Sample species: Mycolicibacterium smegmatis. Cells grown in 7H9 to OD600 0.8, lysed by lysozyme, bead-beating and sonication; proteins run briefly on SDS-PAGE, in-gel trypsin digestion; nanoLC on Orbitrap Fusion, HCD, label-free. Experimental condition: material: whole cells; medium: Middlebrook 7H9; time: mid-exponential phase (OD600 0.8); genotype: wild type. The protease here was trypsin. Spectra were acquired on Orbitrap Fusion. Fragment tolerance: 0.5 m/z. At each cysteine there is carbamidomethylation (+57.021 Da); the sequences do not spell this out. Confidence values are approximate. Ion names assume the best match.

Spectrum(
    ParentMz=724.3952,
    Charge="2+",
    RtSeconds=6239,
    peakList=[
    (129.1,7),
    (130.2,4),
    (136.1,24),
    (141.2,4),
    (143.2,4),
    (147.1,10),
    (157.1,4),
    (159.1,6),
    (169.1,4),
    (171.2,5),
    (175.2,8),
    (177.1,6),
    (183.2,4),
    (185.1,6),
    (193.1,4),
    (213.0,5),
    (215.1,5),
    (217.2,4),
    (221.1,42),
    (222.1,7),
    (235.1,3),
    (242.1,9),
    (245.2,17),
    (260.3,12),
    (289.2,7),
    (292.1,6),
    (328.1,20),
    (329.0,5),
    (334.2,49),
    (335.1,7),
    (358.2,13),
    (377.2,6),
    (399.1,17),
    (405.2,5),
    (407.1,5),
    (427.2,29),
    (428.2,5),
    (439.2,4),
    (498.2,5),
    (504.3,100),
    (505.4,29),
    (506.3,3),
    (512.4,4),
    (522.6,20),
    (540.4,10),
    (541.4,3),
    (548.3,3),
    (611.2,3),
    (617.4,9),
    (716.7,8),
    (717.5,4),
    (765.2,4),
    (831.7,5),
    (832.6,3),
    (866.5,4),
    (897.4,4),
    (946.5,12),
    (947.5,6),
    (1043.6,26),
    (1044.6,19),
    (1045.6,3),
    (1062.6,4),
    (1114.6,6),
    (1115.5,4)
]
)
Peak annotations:
y1-H2O	129.1
y1	147.1
a2	193.1
b2	221.1
y2	260.3
b3	334.2
a4	377.2
b4	405.2
y4	504.3
y4 M+1	505.4
y9 2+	522.6
y5	617.4
y8	946.5
y8 M+1	947.5
y9	1043.6
y9 M+1	1044.6
y10	1114.6
y10 M+1	1115.5
Candidate: YGLAPDDVIPFLK - 99%
Mods: none | Formula: C70H106N14O19 | Monoisotopic mass: 1446.7759 Da | Precursor mass error: -0.0 ppm | Explained intensity: 53% | Neutral mass: 1446.776 Da | Order not shown by the fragments: Y1-G2, D6-V8, P10-F11